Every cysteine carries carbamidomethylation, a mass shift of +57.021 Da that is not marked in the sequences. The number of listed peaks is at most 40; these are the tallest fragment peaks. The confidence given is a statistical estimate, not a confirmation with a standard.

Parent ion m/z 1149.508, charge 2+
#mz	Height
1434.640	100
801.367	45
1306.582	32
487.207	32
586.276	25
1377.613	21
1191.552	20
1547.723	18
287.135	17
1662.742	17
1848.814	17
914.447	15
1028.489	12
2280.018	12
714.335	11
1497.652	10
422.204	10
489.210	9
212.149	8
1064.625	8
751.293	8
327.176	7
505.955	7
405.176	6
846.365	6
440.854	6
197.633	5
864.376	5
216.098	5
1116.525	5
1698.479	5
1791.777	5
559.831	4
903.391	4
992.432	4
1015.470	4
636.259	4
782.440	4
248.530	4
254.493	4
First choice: TGGAYGEDLGADYNLSQVCDGK[Label:13C(6)15N(2)]
Estimated confidence: 99%
Other contenders: none
Mods: a heavy SILAC label on K22
Chemical formula: C89[13C]6H144N24[15N]2O38S
Calculated mass: 2296.9998 Da
Matched intensity: 84%
Backbone bonds with an ion: 18 of 21
Taxon: Homo sapiens
Stretches of unproven order: T1-G3, G21-K22
Labelled peaks: y2 at 212.15, b3 at 216.10, b4 at 287.14, y3 at 327.18, y4 at 487.21, b6-H2O at 489.21, y5 at 586.28, b7 at 636.26, y6 at 714.34, b8 at 751.29, y7 at 801.37, b9-H2O at 846.37, b9 at 864.38, b10-H2O at 903.39, y8 at 914.45, b11 at 992.43, y9 at 1028.49, y10 at 1191.55, y11 at 1306.58, y12 at 1377.61, y13 at 1434.64, b15 at 1497.65, y14 at 1547.72, y15 at 1662.74, y16 at 1791.78, y17 at 1848.81

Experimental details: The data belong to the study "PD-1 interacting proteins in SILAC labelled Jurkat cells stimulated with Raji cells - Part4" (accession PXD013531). Organism(s): Homo sapiens. Sample details: strain: Jurkat T cells with heavy-labelled Raji B cells; material: PD-1-OST affinity-purified complexes from cell lysate; extract: Strep-Tactin affinity purification. Peptides were produced with trypsin as the protease. Recorded on Orbitrap Fusion Lumos. These are deconvoluted peaks, so an ion of higher charge, the precursor included, can appear at its 1+ m/z.